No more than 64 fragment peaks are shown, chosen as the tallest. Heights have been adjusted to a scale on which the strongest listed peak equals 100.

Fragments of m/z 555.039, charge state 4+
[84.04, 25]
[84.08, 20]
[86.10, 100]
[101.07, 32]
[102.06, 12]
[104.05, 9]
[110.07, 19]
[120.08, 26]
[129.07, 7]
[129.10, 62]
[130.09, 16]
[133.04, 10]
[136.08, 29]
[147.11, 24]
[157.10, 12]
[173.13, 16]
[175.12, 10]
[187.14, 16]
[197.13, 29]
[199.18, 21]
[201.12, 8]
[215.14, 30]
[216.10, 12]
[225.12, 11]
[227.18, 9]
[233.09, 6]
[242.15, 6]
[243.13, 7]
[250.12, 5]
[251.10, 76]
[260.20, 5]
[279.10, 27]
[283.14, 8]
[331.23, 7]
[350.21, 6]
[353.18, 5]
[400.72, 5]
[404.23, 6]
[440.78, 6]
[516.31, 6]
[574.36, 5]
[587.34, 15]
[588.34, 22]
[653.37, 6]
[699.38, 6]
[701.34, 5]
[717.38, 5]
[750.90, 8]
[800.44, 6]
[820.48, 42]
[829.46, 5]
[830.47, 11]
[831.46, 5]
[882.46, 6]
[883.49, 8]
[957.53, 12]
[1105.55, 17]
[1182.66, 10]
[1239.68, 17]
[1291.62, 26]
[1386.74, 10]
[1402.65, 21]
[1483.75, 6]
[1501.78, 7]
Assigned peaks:
84.04 imm(Q-NH3)
86.10 imm(L/I)
101.07 imm(Q)
104.05 imm(M)
110.07 imm(H)
120.08 imm(F)
129.10 a2
157.10 b2
175.12 y1
283.14 internal GPQ
750.90 y14++
820.48 y8
957.53 y9
1182.66 y11
1239.68 y12
1386.74 y13
1483.75 y14-NH3
Best match: GVTNMTINFGPQHPAAHGVLR 90%
Explained intensity: 40%
Backbone bonds with an ion: 8 of 20
From protein: Complex I-49kD (NEMVEDRAFT_v1g110807, A7SAD2)
Residues: 25-45
Taxon: Nematostella vectensis
Precursor neutral mass: 2216.127 Da
Order taken from the database: G1-V2, T3-I7, P11-Q12, P14-L20

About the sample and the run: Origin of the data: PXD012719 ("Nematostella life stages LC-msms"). Organism: Nematostella vectensis. The proteins were cleaved with trypsin. Spectra from Q Exactive. The peak lists were processed by MaxQuant, which moves fragments of known charge to their 1+ m/z.